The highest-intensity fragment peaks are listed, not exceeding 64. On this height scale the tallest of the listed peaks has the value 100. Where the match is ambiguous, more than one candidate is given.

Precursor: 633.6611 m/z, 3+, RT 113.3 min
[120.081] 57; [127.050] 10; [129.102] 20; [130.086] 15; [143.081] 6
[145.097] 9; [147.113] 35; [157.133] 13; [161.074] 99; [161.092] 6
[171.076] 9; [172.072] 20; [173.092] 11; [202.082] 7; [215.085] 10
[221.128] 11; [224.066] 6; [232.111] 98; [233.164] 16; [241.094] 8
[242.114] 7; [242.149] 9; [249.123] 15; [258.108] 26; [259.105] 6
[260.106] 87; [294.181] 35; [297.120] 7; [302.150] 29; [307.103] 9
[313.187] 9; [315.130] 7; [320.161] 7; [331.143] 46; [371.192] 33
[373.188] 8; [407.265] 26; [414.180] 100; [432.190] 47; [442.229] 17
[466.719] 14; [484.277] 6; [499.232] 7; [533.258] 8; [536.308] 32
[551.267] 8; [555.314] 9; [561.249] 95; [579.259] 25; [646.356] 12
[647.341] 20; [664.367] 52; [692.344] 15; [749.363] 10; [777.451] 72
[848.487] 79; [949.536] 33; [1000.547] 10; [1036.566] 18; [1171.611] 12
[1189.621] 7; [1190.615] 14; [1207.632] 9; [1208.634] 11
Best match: [+57.0215]-MAATFIGNSTAIQELFK
Est. probability: 70%
Measured neutral mass: 1897.961 Da
Ion assignments:
[120.081] 57 F immonium; [127.050] 10 unassigned; [129.102] 20 y1-H2O+; [130.086] 15 y1-NH3+; [143.081] 6 int AA
[145.097] 9 int AT-CO; [147.113] 35 y1+; [157.133] 13 unassigned; [161.074] 99 a1+; [161.092] 6 unassigned
[171.076] 9 unassigned; [172.072] 20 int GN; [173.092] 11 int AT; [202.082] 7 int NS; [215.085] 10 unassigned
[221.128] 11 int TF-CO; [224.066] 6 unassigned; [232.111] 98 a2+; [233.164] 16 unassigned; [241.094] 8 int GNS-H2O
[242.114] 7 unassigned; [242.149] 9 int IQ; [249.123] 15 int TF; [258.108] 26 int QE; [259.105] 6 int GNS
[260.106] 87 b2+; [294.181] 35 y2+; [297.120] 7 unassigned; [302.150] 29 int ATF-H2O; [307.103] 9 unassigned
[313.187] 9 int AIQ; [315.130] 7 unassigned; [320.161] 7 int ATF; [331.143] 46 b3+; [371.192] 33 int IQE
[373.188] 8 unassigned; [407.265] 26 y3+; [414.180] 100 b4-H2O+; [432.190] 47 b4+; [442.229] 17 int AIQE
[466.719] 14 unassigned; [484.277] 6 int IQEL; [499.232] 7 unassigned; [533.258] 8 unassigned; [536.308] 32 y4+
[551.267] 8 a5+; [555.314] 9 unassigned; [561.249] 95 b5-H2O+; [579.259] 25 b5+; [646.356] 12 y5-H2O+
[647.341] 20 y5-NH3+; [664.367] 52 y5+; [692.344] 15 b6+; [749.363] 10 b7+; [777.451] 72 y6+
[848.487] 79 y7+; [949.536] 33 y8+; [1000.547] 10 unassigned; [1036.566] 18 y9+; [1171.611] 12 unassigned
[1189.621] 7 y11-H2O+; [1190.615] 14 y11-NH3+; [1207.632] 9 y11+; [1208.634] 11 y11+ 13C

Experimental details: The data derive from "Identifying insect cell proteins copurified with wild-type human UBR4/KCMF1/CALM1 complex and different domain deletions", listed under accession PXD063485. Sample species: Trichoplusia ni. The sample was digested using trypsin. The instrument in this experiment was Orbitrap Exploris 480; ions were fragmented by HCD.